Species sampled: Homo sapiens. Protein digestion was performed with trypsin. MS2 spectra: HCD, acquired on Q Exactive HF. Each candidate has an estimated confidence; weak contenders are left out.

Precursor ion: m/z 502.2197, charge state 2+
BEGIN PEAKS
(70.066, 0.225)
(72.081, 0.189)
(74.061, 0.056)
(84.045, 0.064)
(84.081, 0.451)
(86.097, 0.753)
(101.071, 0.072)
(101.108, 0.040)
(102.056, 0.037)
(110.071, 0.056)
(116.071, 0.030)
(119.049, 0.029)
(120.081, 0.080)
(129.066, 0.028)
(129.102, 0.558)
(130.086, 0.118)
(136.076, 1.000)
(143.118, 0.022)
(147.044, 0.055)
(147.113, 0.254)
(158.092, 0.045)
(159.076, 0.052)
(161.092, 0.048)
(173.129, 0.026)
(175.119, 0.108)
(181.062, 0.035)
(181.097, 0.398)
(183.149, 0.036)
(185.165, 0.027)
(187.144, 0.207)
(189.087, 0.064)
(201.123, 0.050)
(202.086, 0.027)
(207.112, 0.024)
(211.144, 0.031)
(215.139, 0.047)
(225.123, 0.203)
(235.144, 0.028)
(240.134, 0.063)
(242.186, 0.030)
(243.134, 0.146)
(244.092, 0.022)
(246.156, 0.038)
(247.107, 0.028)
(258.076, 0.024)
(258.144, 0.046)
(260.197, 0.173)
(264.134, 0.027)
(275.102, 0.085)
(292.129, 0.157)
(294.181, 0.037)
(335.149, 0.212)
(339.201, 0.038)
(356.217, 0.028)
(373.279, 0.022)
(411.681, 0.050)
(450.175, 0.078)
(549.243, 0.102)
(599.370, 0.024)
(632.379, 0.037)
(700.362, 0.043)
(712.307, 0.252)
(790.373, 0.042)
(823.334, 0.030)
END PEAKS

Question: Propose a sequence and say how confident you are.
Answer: YQYVDCGR (very strong, 99%)

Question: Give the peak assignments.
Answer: 175.119 = y1 +R, 335.149 = y3 +CG, 450.175 = y4 +D, 549.243 = y5 +V, 712.307 = y6 +Y, 292.129 = b2 +YQ, 158.092 = y1-NH3, 823.334 = y7-NH3, 411.681 = y7-H2O 2+, 275.102 = b2-NH3, 264.134 = a2, 72.081 = V immonium, 84.045 = Q-NH3 immonium, 101.071 = Q immonium, 136.076 = Y immonium

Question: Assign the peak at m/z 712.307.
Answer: Peak at m/z 712.307, assigned y6: the last 6 residues (YVDCGR), charge 1+.

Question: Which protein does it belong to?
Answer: Transmembrane protein 106B (TMEM106B, Q9NUM4), residues 248 to 255.

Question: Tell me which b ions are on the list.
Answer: b2.

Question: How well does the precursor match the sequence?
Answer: theoretical_mz=502.2187; error=+1.9 ppm.